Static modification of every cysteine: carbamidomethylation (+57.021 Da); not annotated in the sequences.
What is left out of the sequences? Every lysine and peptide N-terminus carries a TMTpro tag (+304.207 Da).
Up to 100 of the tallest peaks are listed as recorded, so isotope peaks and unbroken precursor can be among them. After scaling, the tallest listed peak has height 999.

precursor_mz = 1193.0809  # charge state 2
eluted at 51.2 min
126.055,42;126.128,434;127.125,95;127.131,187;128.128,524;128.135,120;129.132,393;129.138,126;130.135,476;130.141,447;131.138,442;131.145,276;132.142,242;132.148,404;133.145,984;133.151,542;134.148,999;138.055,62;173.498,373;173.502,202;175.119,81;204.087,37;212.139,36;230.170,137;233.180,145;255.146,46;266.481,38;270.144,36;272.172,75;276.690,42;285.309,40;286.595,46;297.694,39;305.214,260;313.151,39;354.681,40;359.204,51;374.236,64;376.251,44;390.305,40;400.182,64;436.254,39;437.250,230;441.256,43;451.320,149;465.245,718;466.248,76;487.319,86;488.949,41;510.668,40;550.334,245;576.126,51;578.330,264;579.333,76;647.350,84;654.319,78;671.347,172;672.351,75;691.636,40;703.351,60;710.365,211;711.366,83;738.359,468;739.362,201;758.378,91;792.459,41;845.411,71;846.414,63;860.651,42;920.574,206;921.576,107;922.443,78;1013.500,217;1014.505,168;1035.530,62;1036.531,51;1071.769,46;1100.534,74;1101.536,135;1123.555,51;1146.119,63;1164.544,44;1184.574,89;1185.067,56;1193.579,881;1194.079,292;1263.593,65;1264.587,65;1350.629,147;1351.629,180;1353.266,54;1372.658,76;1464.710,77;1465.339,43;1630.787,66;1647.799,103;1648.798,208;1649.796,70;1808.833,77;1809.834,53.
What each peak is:
  175.12 y1 +R
  272.17 y2 +P
  359.20 y3 +S
  671.35 y6 +PQS
  758.38 y7 +S
  845.41 y8 +S
  1013.50 y10 +PA
  1100.53 y11 +S
  1263.59 y12 +Y
  1350.63 y13 +S
  1647.80 y16 +PSL
  465.25 b1 +C
  578.33 b2 +I
  738.36 b3 +C
  922.44 b5 +PS
  1035.53 b6 +L
  1372.66 b9 +SYS
  255.15 y2-NH3
  654.32 y6-NH3
  437.25 a1
  550.33 a2
  710.37 a3
  1184.57 p-NH3^2
  313.15 SPQ internal
  400.18 SSPQ internal
  305.21 whole tag
  126.13 reporter
  127.13 reporter
  127.13 reporter
  128.13 reporter
  128.14 reporter
  129.13 reporter
  129.14 reporter
  130.14 reporter
  130.14 reporter
  131.14 reporter
  131.15 reporter
  132.14 reporter
  132.15 reporter
  133.15 reporter
  133.15 reporter
  134.15 reporter
  466.25 b1+i
  579.33 b2+i
  672.35 y6+i
  711.37 a3+i
  739.36 b3+i
  846.41 y8+i
  1014.51 y10+i
  1036.53 b6+i
  1185.07 p-NH3^2+i
  1264.59 y12+i
  1351.63 y13+i
Suggested sequence: CICPSLSYSPASSPQSSPR - 99%
Calculated mass: 2384.1425 Da | Precursor mass error: +2.0 ppm | Matched intensity: 72% | Taxon: Rattus norvegicus | Observed mass: 2384.147 Da | Order taken from the database: P4-S5, P10-A11, P14-S16

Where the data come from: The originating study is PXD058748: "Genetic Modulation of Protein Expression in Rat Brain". The sample is from Rattus norvegicus. enzyme=trypsin. The instrument in this experiment was Orbitrap Fusion; ions were fragmented by HCD.